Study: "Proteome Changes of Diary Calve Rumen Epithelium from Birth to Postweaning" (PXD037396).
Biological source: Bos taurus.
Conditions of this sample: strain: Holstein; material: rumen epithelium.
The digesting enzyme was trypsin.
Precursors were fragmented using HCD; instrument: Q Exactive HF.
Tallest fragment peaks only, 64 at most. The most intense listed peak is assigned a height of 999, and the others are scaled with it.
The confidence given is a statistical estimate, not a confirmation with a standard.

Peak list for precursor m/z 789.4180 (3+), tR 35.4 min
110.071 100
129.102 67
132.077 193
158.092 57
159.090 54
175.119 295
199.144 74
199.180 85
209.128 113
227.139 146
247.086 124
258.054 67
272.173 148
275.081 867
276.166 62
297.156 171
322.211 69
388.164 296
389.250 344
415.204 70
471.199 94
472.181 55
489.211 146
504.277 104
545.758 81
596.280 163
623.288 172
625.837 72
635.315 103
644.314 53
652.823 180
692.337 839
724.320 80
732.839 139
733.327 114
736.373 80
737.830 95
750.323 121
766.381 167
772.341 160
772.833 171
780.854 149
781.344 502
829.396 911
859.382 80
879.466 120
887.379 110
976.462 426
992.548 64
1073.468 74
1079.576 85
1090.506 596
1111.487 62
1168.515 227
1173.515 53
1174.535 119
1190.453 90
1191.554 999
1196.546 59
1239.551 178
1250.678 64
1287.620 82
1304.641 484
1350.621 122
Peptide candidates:
* WLQHKPGQSPQSLIYQVSNR	probable
Monoisotopic mass: 2365.2291 Da; Error: +1.3 ppm; Explained intensity: 9%; Backbone bonds with an ion: 5 of 19; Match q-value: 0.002
Marked peaks: 175.119: y1, 766.381: y6, 879.466: y7, 992.548: y8, 1079.576: y9, 158.092: y1-NH3, 272.173: a2, 110.071: imm H, 159.090: imm W
Likely co-fragmented peptide: NC[+57.0215]LTNFHGMDLTR, charge 2, m/z 789.85; its peaks: 275.081: b2, 276.166: y2, 388.164: b3, 389.250: y3, 489.211: b4, 504.277: y4, 635.315: y5, 692.337: y6, 750.323: b6, 829.396: y7, 887.379: b7, 976.462: y8, 1090.506: y9, 1191.554: y10, 1304.641: y11